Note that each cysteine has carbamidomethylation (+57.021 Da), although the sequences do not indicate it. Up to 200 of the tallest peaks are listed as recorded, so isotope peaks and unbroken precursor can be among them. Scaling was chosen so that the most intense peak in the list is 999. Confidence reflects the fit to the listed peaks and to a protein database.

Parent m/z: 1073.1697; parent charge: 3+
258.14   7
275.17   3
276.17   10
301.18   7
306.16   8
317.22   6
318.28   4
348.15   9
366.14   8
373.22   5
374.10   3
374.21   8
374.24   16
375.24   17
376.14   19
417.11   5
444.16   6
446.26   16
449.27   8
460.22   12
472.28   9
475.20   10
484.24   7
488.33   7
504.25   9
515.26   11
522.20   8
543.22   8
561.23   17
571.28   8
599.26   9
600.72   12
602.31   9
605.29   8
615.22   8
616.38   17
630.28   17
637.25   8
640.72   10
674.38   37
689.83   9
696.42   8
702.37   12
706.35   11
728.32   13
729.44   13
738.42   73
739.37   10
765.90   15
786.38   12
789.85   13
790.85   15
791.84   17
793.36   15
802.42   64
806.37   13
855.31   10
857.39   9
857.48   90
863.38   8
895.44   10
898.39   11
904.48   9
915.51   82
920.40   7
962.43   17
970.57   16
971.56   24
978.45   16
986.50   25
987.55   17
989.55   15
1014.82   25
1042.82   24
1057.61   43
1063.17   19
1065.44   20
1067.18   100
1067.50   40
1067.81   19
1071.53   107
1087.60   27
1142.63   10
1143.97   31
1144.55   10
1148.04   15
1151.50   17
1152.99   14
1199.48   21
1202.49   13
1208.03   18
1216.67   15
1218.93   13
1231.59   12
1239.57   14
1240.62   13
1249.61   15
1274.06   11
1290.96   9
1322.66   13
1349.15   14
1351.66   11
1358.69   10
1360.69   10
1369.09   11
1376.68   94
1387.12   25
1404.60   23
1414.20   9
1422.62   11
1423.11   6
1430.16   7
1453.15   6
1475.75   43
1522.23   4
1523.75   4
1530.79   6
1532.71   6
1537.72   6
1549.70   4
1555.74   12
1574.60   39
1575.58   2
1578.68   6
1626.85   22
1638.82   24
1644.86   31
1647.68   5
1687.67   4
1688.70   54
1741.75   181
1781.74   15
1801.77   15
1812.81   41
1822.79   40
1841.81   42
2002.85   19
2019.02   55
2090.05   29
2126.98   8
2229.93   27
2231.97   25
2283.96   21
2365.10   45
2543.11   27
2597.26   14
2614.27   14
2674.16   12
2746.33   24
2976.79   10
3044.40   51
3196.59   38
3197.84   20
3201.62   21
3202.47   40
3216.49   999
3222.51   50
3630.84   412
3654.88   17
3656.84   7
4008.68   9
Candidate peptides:
- YMNCGQTCIAPDYILCEASLQNQIVQK (90%)
Mods: only the fixed ones; Chemical formula: C136H217N37O45S4; Theoretical neutral mass: 3216.4712 Da; Precursor error: +5.0 ppm; Explained intensity: 10%; Observed mass: 3216.487 Da
Peak identities: 275.17 y2 +QK, 374.24 y3 +V, 729.44 y6 +NQI, 857.48 y7 +Q, 970.57 y8 +L, 1057.61 y9 +S, 1530.79 y13, 765.90 y13++, 2019.02 y17, 2090.05 y18 +A, 855.31 b7, 1199.48 b10 +CIA, 1574.60 b13 +PDY, 1687.67 b14 +I, 1626.85 y14-NH3, 2229.93 b19-H2O, 1067.50 precursor-NH3+++
Probably co-isolated: SSPSFSSLHYQDAGNYVCETALQEVEGLK, charge 3, m/z 1072.83; its peaks: 317.22 y3, 674.38 y6, 915.51 y8, 1087.60 y10, 1376.68 y12, 1475.75 y13, 1578.68 b15, 1741.75 b16, 2543.11 b23

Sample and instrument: Organism(s): Mus musculus. The sample: material: sperm from caudal epididymis; time: 8 weeks old; multiplexed genotypes: Tmem232 knockout and wild type. The enzyme used for digestion was trypsin. MS used: timsTOF Pro. The software merged each recognised isotope cluster into one peak at charge 1.